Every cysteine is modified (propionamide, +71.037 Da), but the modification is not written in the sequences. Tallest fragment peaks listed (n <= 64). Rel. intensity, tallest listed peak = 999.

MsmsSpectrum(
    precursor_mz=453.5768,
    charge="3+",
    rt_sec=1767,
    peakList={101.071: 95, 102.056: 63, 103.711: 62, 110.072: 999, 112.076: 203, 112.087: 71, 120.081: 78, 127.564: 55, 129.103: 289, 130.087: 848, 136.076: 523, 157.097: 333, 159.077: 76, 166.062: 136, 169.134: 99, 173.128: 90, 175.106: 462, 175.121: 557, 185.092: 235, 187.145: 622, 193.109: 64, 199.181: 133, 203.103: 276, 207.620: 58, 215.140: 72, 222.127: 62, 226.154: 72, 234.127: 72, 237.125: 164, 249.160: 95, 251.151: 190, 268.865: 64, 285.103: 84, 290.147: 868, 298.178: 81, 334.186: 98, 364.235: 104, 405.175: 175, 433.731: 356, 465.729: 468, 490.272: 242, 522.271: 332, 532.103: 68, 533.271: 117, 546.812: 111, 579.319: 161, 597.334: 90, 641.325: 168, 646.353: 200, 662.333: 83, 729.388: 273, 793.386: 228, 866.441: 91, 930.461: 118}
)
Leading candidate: TTLLHM[Oxidation]LKDDR
Posterior probability: 99%
Modifications: oxidation on M6
Monoisotopic mass: 1357.7024 Da
Share of listed intensity explained: 61%
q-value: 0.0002
Neutral mass: 1357.709 Da
Order not shown by the fragments: none
Peaks accounted for: 175.121 is y1, 290.147 is y2, 405.175 is y3, 533.271 is y4, 646.353 is y5, 793.386 is y6, 930.461 is y7, 465.729 is y7++, 522.271 is y8++, 203.103 is b2, 729.388 is y6-CH4SO, 433.731 is y7-CH4SO++, 490.272 is y8-CH4SO++, 185.092 is b2-H2O, 298.178 is b3-H2O, 175.106 is a2, 187.145 is int(TL-CO), 215.140 is int(TL), 251.151 is int(LH), 285.103 is int(HM[Oxidation]), 364.235 is int(LLH), 110.072 is immonium H, 112.087 is immonium R-NH3

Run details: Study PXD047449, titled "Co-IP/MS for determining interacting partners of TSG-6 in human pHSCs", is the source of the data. Taxonomy: Homo sapiens. Experimental condition: material: primary hepatic stellate cells; treatment: vehicle (PBS); time: 1 h; extract: anti-His tag co-immunoprecipitation. The peptides result from digestion with trypsin. Setup: Orbitrap Fusion, HCD.